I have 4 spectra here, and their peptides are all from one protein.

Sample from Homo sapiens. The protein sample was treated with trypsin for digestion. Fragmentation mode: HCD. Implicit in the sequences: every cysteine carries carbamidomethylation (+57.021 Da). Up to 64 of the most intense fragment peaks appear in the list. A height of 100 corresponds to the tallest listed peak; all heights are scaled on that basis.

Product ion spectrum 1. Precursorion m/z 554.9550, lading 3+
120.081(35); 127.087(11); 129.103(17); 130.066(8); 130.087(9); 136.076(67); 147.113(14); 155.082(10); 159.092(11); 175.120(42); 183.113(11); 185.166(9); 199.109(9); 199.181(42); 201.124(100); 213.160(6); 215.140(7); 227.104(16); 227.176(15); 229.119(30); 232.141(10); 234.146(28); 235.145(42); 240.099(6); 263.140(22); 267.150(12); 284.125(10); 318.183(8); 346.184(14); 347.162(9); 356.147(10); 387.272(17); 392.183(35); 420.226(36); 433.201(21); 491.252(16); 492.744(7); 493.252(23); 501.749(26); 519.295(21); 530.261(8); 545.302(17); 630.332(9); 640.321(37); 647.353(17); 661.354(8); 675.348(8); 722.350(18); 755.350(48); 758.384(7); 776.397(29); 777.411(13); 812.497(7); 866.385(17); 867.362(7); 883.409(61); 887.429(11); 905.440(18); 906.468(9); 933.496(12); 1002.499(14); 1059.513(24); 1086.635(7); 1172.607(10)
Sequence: DLYVLGPEEQVWSK
Certainty: near certain
Peak labels:
120.081(35) = ?; 127.087(11) = internal GP-CO; 129.103(17) = y1-H2O; 130.066(8) = ?; 130.087(9) = y1-NH3; 136.076(67) = immonium Y; 147.113(14) = y1; 155.082(10) = internal GP; 159.092(11) = immonium W; 175.120(42) = ?; 183.113(11) = ?; 185.166(9) = internal VL-CO; 199.109(9) = internal PE-CO; 199.181(42) = ?; 201.124(100) = a2; 213.160(6) = internal VL; 215.140(7) = ?; 227.104(16) = internal PE; 227.176(15) = ?; 229.119(30) = b2; 232.141(10) = ?; 234.146(28) = y2; 235.145(42) = internal YV-CO; 240.099(6) = ?; 263.140(22) = internal YV; 267.150(12) = ?; 284.125(10) = internal GPE; 318.183(8) = ?; 346.184(14) = ?; 347.162(9) = ?; 356.147(10) = internal PEE; 387.272(17) = ?; 392.183(35) = b3; 420.226(36) = y3; 433.201(21) = ?; 491.252(16) = b4; 492.744(7) = y8-H2O++; 493.252(23) = ?; 501.749(26) = y8++; 519.295(21) = y4; 530.261(8) = y9++; 545.302(17) = ?; 630.332(9) = y5-NH3; 640.321(37) = ?; 647.353(17) = y5; 661.354(8) = b6; 675.348(8) = ?; 722.350(18) = ?; 755.350(48) = ?; 758.384(7) = y6-H2O; 776.397(29) = y6; 777.411(13) = ?; 812.497(7) = ?; 866.385(17) = ?; 867.362(7) = ?; 883.409(61) = ?; 887.429(11) = y7-H2O; 905.440(18) = y7; 906.468(9) = ?; 933.496(12) = ?; 1002.499(14) = y8; 1059.513(24) = y9; 1086.635(7) = ?; 1172.607(10) = y10

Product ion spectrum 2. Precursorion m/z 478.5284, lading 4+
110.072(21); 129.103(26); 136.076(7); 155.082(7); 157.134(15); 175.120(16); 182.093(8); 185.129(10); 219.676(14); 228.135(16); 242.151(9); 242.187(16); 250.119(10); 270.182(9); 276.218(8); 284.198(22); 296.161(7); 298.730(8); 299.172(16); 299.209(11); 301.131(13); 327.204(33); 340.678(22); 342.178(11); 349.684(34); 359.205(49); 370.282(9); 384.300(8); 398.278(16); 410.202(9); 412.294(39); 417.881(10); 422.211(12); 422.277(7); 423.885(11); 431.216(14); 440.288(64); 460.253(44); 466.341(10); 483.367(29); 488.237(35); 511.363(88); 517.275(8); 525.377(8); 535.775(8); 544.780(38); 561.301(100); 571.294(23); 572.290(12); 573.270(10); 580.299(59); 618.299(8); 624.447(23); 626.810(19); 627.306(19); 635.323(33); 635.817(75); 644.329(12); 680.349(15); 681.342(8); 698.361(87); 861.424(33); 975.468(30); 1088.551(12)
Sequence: VKGLIIQALNYHTTPSR
Certainty: near certain
Peak labels:
110.072(21) = immonium H; 129.103(26) = ?; 136.076(7) = immonium Y; 155.082(7) = ?; 157.134(15) = internal AL-CO; 175.120(16) = y1; 182.093(8) = ?; 185.129(10) = internal AL; 219.676(14) = ?; 228.135(16) = internal LN; 242.151(9) = internal IQ; 242.187(16) = ?; 250.119(10) = ?; 270.182(9) = ?; 276.218(8) = ?; 284.198(22) = internal GLI; 296.161(7) = ?; 298.730(8) = ?; 299.172(16) = internal ALN; 299.209(11) = internal KGL; 301.131(13) = internal YH; 327.204(33) = ?; 340.678(22) = y6-H2O++; 342.178(11) = y3-NH3; 349.684(34) = y6++; 359.205(49) = y3; 370.282(9) = a4; 384.300(8) = ?; 398.278(16) = b4; 410.202(9) = ?; 412.294(39) = internal KGLI; 417.881(10) = ?; 422.211(12) = y7-H2O++; 422.277(7) = ?; 423.885(11) = ?; 431.216(14) = y7++; 440.288(64) = ?; 460.253(44) = y4; 466.341(10) = ?; 483.367(29) = a5; 488.237(35) = y8++; 511.363(88) = b5; 517.275(8) = ?; 525.377(8) = ?; 535.775(8) = y9-H2O++; 544.780(38) = y9++; 561.301(100) = y5; 571.294(23) = y10-H2O++; 572.290(12) = ?; 573.270(10) = ?; 580.299(59) = y10++; 618.299(8) = ?; 624.447(23) = b6; 626.810(19) = ?; 627.306(19) = ?; 635.323(33) = y11-H2O++; 635.817(75) = y11-NH3++; 644.329(12) = y11++; 680.349(15) = y6-H2O; 681.342(8) = ?; 698.361(87) = y6; 861.424(33) = y7; 975.468(30) = y8; 1088.551(12) = y9

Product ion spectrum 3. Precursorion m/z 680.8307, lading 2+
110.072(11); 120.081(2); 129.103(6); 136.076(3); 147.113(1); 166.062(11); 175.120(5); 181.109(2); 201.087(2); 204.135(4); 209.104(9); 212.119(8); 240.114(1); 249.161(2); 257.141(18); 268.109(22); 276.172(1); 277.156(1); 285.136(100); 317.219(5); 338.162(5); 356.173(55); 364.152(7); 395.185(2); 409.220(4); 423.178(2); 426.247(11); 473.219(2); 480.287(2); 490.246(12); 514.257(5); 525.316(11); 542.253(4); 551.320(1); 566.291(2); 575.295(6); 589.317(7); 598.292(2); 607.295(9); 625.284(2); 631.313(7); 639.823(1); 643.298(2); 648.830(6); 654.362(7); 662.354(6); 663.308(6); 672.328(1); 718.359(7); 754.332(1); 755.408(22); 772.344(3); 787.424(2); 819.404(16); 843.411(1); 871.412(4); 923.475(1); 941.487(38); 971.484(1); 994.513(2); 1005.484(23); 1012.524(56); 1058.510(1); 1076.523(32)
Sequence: FHAWTEVPAM(ox)R
Certainty: near certain
Peak labels:
110.072(11) = immonium H; 120.081(2) = immonium F; 129.103(6) = ?; 136.076(3) = ?; 147.113(1) = ?; 166.062(11) = ?; 175.120(5) = y1; 181.109(2) = internal HA-CO; 201.087(2) = ?; 204.135(4) = ?; 209.104(9) = internal HA; 212.119(8) = ?; 240.114(1) = ?; 249.161(2) = ?; 257.141(18) = a2; 268.109(22) = ?; 276.172(1) = ?; 277.156(1) = ?; 285.136(100) = b2; 317.219(5) = ?; 338.162(5) = b3-H2O; 356.173(55) = b3; 364.152(7) = ?; 395.185(2) = internal HAW; 409.220(4) = ?; 423.178(2) = ?; 426.247(11) = y4-CH4SO; 473.219(2) = y4-NH3; 480.287(2) = ?; 490.246(12) = y4; 514.257(5) = a4; 525.316(11) = y5-CH4SO; 542.253(4) = b4; 551.320(1) = ?; 566.291(2) = ?; 575.295(6) = y10-CH4SO++; 589.317(7) = y5; 598.292(2) = y10-H2O++; 607.295(9) = y10++; 625.284(2) = b5-H2O; 631.313(7) = ?; 639.823(1) = ?; 643.298(2) = b5; 648.830(6) = parent-CH4SO++; 654.362(7) = y6-CH4SO; 662.354(6) = ?; 663.308(6) = ?; 672.328(1) = ?; 718.359(7) = y6; 754.332(1) = b6-H2O; 755.408(22) = y7-CH4SO; 772.344(3) = b6; 787.424(2) = ?; 819.404(16) = y7; 843.411(1) = ?; 871.412(4) = b7; 923.475(1) = ?; 941.487(38) = y8-CH4SO; 971.484(1) = ?; 994.513(2) = ?; 1005.484(23) = y8; 1012.524(56) = y9-CH4SO; 1058.510(1) = y9-H2O; 1076.523(32) = y9

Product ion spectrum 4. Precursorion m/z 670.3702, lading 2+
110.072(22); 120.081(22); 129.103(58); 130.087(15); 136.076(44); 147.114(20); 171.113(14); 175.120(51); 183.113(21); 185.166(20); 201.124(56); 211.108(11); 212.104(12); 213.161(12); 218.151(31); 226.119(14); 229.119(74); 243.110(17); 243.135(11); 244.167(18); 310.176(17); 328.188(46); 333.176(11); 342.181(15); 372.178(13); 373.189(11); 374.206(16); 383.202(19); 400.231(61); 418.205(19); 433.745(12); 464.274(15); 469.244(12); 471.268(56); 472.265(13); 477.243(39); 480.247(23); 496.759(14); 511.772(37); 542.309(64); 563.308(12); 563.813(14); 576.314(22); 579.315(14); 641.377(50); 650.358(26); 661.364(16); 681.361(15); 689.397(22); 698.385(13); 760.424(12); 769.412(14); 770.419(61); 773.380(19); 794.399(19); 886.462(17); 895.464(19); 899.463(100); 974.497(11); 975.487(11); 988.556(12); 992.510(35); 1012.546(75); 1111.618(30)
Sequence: EVVIEEVAAPQR
Certainty: near certain
Peak labels:
110.072(22) = ?; 120.081(22) = ?; 129.103(58) = ?; 130.087(15) = ?; 136.076(44) = ?; 147.114(20) = ?; 171.113(14) = internal VA; 175.120(51) = y1; 183.113(21) = ?; 185.166(20) = internal VI-CO; 201.124(56) = a2; 211.108(11) = b2-H2O; 212.104(12) = ?; 213.161(12) = internal VI; 218.151(31) = ?; 226.119(14) = internal PQ; 229.119(74) = b2; 243.110(17) = ?; 243.135(11) = internal IE; 244.167(18) = ?; 310.176(17) = b3-H2O; 328.188(46) = b3; 333.176(11) = ?; 342.181(15) = ?; 372.178(13) = internal IEE; 373.189(11) = ?; 374.206(16) = ?; 383.202(19) = y3-NH3; 400.231(61) = y3; 418.205(19) = ?; 433.745(12) = ?; 464.274(15) = ?; 469.244(12) = ?; 471.268(56) = y4; 472.265(13) = ?; 477.243(39) = ?; 480.247(23) = ?; 496.759(14) = ?; 511.772(37) = ?; 542.309(64) = y5; 563.308(12) = ?; 563.813(14) = ?; 576.314(22) = ?; 579.315(14) = ?; 641.377(50) = y6; 650.358(26) = ?; 661.364(16) = parent-H2O++; 681.361(15) = ?; 689.397(22) = ?; 698.385(13) = ?; 760.424(12) = ?; 769.412(14) = ?; 770.419(61) = y7; 773.380(19) = ?; 794.399(19) = ?; 886.462(17) = ?; 895.464(19) = ?; 899.463(100) = y8; 974.497(11) = ?; 975.487(11) = ?; 988.556(12) = ?; 992.510(35) = ?; 1012.546(75) = y9; 1111.618(30) = y10

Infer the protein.
Kelch-like protein 34 (KLHL34, Q8N239).

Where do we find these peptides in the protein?
VKGLIIQALNYHTTPSR (248-264), EVVIEEVAAPQR (292-303), FHAWTEVPAMR (402-412), DLYVLGPEEQVWSK (495-508).

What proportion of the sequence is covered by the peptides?
54 of 644 residues covered (8%).